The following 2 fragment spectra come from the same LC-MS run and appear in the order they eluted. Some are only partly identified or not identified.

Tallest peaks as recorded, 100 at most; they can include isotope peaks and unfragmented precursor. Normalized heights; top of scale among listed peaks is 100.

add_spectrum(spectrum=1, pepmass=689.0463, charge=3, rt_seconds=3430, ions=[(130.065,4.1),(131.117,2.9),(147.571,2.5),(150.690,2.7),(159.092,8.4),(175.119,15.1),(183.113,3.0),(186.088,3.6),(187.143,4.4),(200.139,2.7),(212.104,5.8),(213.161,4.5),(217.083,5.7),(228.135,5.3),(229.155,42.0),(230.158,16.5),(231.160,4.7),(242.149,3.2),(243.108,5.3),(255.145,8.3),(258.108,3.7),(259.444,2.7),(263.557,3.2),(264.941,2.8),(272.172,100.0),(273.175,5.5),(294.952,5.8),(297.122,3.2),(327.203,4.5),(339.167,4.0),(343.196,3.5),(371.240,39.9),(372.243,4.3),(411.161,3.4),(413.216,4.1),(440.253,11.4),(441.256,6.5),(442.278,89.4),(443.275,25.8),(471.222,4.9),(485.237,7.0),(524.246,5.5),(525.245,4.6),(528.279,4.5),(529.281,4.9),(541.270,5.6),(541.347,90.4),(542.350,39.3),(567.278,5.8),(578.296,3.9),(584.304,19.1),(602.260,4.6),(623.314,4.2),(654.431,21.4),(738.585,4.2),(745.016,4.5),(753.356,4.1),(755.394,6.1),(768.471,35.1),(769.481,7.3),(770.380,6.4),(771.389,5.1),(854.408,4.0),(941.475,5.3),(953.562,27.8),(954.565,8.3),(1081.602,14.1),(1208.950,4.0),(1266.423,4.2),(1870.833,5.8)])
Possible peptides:
1. LNQ[+0.9840]QVWTLQGQNLVAVPR (prob. 50%)
2. LNQQ[+0.9840]VWTLQGQNLVAVPR (prob. 40%)
3. LN[+0.9840]QQVWTLQGQNLVAVPR (prob. 10%)
Protein match: Interleukin-36 gamma (IL36G, Q9NZH8); Residues: 30-47
Interpreted peaks under the best match: imm W at 159.092 | y1 at 175.119 | internal QG at 186.088 | a2 at 200.139 | internal LV at 213.161 | b2 at 228.135 | internal LQ at 242.149 | internal QN at 243.108 | y2-NH3 at 255.145 | internal Q[+0.9840]Q at 258.108 | y2 at 272.172 | y2 13C at 273.175 | internal NLV at 327.203 | b3-H2O at 339.167 | internal TLQ at 343.196 | y3 at 371.240 | y3 13C at 372.243 | internal GQNL at 413.216 | y8-NH3(2+) at 440.253 | y4 at 442.278 | internal NQ[+0.9840]QV at 471.222 | b4 at 485.237 | internal WTLQ at 529.281 | y5 at 541.347 | y5 13C at 542.350 | b5-NH3 at 567.278 | b5 at 584.304 | y6 at 654.431 | b6-NH3 at 753.356 | y7 at 768.471 | y7 13C at 769.481 | b6 at 770.380 | b6 13C at 771.389 | b7-NH3 at 854.408 | y9 at 953.562 | y9 13C at 954.565 | y10 at 1081.602

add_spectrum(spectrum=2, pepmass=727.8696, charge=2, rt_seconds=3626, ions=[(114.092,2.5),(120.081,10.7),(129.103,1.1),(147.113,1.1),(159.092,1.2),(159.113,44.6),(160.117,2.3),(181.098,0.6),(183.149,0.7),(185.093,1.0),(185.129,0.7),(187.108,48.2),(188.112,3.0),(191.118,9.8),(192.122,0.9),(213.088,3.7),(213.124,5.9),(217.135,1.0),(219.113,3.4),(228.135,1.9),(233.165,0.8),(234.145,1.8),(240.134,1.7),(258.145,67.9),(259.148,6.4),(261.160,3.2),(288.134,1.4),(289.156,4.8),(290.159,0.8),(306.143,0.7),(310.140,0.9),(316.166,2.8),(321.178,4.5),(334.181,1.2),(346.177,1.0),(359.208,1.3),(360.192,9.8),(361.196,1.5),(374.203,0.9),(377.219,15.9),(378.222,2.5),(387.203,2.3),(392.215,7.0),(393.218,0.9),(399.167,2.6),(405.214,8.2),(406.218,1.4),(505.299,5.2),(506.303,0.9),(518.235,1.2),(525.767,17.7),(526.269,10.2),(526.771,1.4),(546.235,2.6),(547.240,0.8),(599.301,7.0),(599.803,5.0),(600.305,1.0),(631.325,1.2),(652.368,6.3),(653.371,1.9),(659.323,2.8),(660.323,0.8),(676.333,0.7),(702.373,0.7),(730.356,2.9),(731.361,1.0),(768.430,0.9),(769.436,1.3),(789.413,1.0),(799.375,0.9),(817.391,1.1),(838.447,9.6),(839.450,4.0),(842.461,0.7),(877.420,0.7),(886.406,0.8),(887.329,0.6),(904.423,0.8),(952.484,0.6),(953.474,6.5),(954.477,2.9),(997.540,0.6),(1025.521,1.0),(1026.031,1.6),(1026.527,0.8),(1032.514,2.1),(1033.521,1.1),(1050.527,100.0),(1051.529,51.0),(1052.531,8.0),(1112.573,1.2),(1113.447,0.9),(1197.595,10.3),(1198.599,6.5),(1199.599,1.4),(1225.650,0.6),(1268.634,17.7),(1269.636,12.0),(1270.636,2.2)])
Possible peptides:
1. SVAFPDWFIASSK (prob. 99%)
PTMs: none; Monoisotopic mass: 1453.7242 Da; Share of listed intensity explained: 91%; Protein match: Interleukin-36 gamma (IL36G, Q9NZH8); Residues: 132-144
Interpreted peaks: imm F at 120.081 | y1-H2O at 129.103 | y1 at 147.113 | imm W at 159.092 | a2 at 159.113 | a2 13C at 160.117 | internal PD-CO at 185.093 | internal IA at 185.129 | b2 at 187.108 | b2 13C at 188.112 | internal AF-CO at 191.118 | internal AF-CO 13C at 192.122 | internal PD at 213.088 | internal AF at 219.113 | internal FI-CO at 233.165 | y2 at 234.145 | b3-H2O at 240.134 | b3 at 258.145 | b3 13C at 259.148 | internal FI at 261.160 | internal AFP at 316.166 | y3 at 321.178 | y4-H2O at 374.203 | a4 at 377.219 | a4 13C at 378.222 | b4-H2O at 387.203 | y4 at 392.215 | y4 13C at 393.218 | internal PDW at 399.167 | b4 at 405.214 | b4 13C at 406.218 | y5 at 505.299 | y5 13C at 506.303 | y9(2+) at 525.767 | y9(2+) 13C at 526.269 | y9(2+) 13C2 at 526.771 | internal FPDW at 546.235 | internal FPDW 13C at 547.240 | y10(2+) at 599.301 | y10(2+) 13C at 599.803 | y10(2+) 13C2 at 600.305 | y6 at 652.368 | y6 13C at 653.371 | internal PDWFI at 659.323 | internal PDWFI 13C at 660.323 | internal PDWFIA at 730.356 | internal PDWFIA 13C at 731.361 | y7 at 838.447 | y7 13C at 839.450 | y8 at 953.474 | y8 13C at 954.477 | y9-H2O at 1032.514 | y9-H2O 13C at 1033.521 | y9 at 1050.527 | y9 13C at 1051.529 | y9 13C2 at 1052.531 | y10 at 1197.595 | y10 13C at 1198.599 | y10 13C2 at 1199.599 | y11 at 1268.634 | y11 13C at 1269.636 | y11 13C2 at 1270.636

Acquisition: Sample from Homo sapiens. Fragmentation was done with HCD.